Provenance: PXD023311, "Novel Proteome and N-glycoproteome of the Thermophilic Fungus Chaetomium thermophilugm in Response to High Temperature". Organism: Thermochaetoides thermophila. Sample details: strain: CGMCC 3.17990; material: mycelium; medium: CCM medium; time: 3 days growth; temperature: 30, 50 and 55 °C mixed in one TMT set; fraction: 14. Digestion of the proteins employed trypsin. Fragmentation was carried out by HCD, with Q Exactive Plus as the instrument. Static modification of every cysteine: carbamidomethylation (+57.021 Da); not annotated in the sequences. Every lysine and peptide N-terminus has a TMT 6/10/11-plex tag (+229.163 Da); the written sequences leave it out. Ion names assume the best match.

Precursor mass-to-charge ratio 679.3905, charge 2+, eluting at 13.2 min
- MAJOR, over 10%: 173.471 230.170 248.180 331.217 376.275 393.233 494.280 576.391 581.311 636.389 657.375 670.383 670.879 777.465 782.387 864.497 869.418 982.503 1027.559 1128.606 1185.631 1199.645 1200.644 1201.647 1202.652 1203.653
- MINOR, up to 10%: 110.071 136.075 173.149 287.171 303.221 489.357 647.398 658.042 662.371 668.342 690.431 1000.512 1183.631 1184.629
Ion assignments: 376.28 (y1); 489.36 (y2); 576.39 (y3); 690.43 (y4); 777.47 (y5); 864.50 (y6); 1027.56 (y7); 331.22 (b1); 494.28 (b2); 581.31 (b3); 668.34 (b4); 782.39 (b5); 869.42 (b6); 982.50 (b7); 303.22 (a1); 670.38 (prec-18^2+); 670.88 (prec-17^2+); 136.08 (Y immonium); 230.17 (cleaved tag)
Interpretation: TYSSNSIK 99%
Mods: only the fixed ones
Calculated mass: 1356.7655 Da
Mass error: +0.7 ppm
Backbone bonds with an ion: 7 of 7
From protein: non-specific serine/threonine protein kinase (CTHT_0005670, G0RY73)
Position in protein: 234-241
Observed mass: 1356.766 Da